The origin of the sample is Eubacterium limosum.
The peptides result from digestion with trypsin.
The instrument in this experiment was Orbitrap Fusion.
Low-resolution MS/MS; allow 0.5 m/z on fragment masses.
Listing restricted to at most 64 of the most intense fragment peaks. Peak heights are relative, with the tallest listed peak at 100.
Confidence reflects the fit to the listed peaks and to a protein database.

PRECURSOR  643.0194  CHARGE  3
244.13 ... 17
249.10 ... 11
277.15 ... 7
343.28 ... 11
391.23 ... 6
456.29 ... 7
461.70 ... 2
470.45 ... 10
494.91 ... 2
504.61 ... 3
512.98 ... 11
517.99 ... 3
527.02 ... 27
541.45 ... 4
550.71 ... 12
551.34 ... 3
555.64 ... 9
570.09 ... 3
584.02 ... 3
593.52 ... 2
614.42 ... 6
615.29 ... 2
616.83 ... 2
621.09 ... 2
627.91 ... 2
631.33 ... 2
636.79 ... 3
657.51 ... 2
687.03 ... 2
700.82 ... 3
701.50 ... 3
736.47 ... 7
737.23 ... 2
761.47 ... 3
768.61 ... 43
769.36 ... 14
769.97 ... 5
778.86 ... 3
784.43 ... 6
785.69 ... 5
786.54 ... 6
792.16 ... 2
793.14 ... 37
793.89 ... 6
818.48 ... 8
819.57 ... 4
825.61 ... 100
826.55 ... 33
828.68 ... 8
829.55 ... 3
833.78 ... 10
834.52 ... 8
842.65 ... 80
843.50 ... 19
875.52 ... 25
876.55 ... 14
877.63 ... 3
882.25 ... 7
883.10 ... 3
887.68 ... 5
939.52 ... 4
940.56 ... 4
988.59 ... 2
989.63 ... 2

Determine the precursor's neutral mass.
1926.036 Da [(m/z − 1.00728) × 3].

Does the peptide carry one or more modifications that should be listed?
None to report.

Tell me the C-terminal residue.
Lysine, symbol K.

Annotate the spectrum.
y2+ (244.13), y3+ (343.28), b4-H2O+ (391.23), y4+ (456.29), b9++ (470.45), y10++ (494.91), b10++ (527.02), b11++ (555.64), y6+ (614.42), y6+ isotope (615.29), b13++ (657.51), b14++ (700.82), b15++ (736.47), y7+ (761.47), b16++ (793.14), y8+ (818.48), y8+ isotope (819.57), b17-H2O++ or b17-NH3++ (833.78), b17++ (842.65), y9+ (875.52), y9+ isotope (876.55), b9+ (939.52), y10+ (988.59)

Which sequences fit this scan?
AAHEIGVNFIGGFSALVPK (99%)

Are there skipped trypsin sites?
No site was missed.

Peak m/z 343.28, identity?
At m/z 343.28: y3+, corresponding to the last 3 residues (VPK), charge 1+.

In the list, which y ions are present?
y2, y3, y4, y6, y7, y8, y9 and y10.